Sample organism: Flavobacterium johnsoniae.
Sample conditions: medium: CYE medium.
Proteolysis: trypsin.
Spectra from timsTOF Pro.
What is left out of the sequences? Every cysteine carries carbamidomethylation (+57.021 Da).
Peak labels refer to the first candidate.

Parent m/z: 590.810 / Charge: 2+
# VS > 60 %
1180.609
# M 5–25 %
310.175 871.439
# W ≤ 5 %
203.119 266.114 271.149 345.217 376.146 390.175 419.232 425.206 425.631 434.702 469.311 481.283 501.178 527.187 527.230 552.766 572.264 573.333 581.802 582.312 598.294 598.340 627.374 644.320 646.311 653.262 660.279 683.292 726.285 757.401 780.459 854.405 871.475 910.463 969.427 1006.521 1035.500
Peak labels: 310.175 = y2 | 425.206 = y3 | 572.264 = y4 | 910.463 = y7 | 271.149 = b2 | 481.283 = b4 | 871.439 = b7 | 683.292 = y5-17 | 854.405 = b7-17 | 581.802 = prec-18^2+ | 1180.609 = prec
Rank 1: RNPLQFDYK, confident, 99%
Theoretical neutral mass: 1179.6037 Da
Bonds covered: 5 of 8
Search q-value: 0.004
Species: Flavobacterium johnsoniae
Observed mass: 1179.605 Da
Order not fixed by the main ion series: R1-N2, P3-L4, Y8-K9